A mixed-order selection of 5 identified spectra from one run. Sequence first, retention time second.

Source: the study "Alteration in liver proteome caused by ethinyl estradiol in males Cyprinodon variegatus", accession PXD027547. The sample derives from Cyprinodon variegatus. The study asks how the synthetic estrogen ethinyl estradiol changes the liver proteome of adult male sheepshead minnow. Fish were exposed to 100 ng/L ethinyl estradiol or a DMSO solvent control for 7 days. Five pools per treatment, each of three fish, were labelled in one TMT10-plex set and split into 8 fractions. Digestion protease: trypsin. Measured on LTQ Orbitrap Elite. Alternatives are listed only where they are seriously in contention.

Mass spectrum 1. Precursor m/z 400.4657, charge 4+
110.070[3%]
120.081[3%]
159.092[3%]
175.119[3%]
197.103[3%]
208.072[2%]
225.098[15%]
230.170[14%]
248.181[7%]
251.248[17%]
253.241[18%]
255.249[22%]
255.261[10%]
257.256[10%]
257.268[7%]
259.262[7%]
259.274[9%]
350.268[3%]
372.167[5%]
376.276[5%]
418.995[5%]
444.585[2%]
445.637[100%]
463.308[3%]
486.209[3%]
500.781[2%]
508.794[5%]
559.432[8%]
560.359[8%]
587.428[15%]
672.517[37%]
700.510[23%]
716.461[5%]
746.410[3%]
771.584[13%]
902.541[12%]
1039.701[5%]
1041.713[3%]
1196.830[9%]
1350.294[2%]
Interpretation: SHFNPNWRPSK[+229.1629]
How sure: confident
Next best: none
Fragment ions:
- 376.276: y1
- 463.308: y2
- 560.359: y3
- 716.461: y4
- 902.541: y5
- 508.794: y6++
- 225.098: b2
- 372.167: b3
- 486.209: b4
- 197.103: a2
- 110.070: imm. H
- 120.081: imm. F
- 159.092: imm. W
- 230.170: tag ion
Eluted at 58.9 min

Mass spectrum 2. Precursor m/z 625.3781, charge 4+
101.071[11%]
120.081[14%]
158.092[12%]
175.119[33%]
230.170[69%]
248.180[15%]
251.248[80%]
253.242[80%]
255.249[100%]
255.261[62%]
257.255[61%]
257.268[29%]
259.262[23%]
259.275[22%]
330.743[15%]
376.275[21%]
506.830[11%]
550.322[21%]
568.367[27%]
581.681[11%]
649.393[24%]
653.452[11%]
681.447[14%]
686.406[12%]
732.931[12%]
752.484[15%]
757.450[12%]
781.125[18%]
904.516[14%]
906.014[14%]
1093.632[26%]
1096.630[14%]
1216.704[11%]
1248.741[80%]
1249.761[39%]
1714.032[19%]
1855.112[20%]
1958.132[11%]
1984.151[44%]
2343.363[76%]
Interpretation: [+229.1629]-TK[+229.1629]PVQDRPTLFLEVIQR
How sure: confident
Next best: none
Fragment ions:
- 175.119: y1
- 757.450: y6
- 904.516: y7
- 686.406: y11++
- 906.014: y15++
- 506.830: b5++
- 1855.112: b12
- 1984.151: b13
- 158.092: y1-NH3
- 732.931: b9-NH3++
- 101.071: imm. Q
- 120.081: imm. F
- 230.170: tag ion
Eluted at 115.0 min

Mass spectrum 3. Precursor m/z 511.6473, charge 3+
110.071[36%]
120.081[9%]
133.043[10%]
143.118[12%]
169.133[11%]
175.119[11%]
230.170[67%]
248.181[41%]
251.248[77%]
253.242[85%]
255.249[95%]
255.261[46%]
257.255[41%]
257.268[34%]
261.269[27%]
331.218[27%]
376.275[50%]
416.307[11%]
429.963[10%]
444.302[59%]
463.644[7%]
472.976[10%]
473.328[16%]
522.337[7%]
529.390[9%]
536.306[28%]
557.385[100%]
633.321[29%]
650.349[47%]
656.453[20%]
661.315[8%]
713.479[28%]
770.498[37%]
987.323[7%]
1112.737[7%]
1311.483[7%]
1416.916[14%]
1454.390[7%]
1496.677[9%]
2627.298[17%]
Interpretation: [+229.1629]-TILVGGINC[+57.0215]K[+229.1629]
How sure: confident
Next best: none
Fragment ions:
- 376.275: y1
- 536.306: y2
- 650.349: y3
- 331.218: b1
- 444.302: b2
- 557.385: b3
- 656.453: b4
- 713.479: b5
- 770.498: b6
- 633.321: y3-NH3
- 416.307: a2
- 529.390: a3
- 133.043: imm. C(cam)
- 230.170: tag ion
Eluted at 109.1 min

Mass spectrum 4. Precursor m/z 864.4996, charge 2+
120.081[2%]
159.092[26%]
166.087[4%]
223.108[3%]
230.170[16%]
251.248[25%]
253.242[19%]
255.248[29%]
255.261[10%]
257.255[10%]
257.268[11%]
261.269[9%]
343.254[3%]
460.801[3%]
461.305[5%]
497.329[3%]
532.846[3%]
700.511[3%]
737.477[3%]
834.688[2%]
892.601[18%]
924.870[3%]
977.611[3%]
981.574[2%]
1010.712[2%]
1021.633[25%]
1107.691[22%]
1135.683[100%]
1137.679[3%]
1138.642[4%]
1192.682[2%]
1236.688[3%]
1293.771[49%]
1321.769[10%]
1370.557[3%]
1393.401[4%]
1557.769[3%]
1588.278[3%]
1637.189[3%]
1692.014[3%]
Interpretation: [+229.1629]-LK[+229.1629]GYTNWAIGF
How sure: confident
Next best: none
Fragment ions:
- 166.087: y1
- 223.108: y2
- 343.254: b1
- 700.511: b2
- 1021.633: b5
- 1135.683: b6
- 1321.769: b7
- 1107.691: a6
- 1293.771: a7
- 120.081: imm. F
- 159.092: imm. W
- 230.170: tag ion
Eluted at 158.1 min

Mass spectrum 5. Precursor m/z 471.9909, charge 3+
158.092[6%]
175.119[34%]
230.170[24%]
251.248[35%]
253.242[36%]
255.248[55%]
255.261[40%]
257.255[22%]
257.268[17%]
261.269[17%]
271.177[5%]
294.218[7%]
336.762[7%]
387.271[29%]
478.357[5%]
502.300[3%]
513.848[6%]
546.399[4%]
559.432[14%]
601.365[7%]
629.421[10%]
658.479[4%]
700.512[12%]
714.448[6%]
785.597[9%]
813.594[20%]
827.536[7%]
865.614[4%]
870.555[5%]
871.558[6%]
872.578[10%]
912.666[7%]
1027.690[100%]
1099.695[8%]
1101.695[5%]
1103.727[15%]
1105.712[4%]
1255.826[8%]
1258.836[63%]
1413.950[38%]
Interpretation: [+229.1629]-K[+229.1629]LVIDVIR
How sure: probable
Next best: [+229.1629]-K[+229.1629]LIVDVIR (unlikely)
The peaks leave doubt about the order of one residue pair.
Fragment ions for the leading candidate:
- 175.119: y1
- 387.271: y3
- 502.300: y4
- 714.448: y6
- 827.536: y7
- 294.218: b1++
- 700.512: b2
- 912.666: b4
- 1027.690: b5
- 158.092: y1-NH3
- 271.177: y2-NH3
- 559.432: a1
- 1413.950: p
- 230.170: tag ion
Eluted at 113.0 min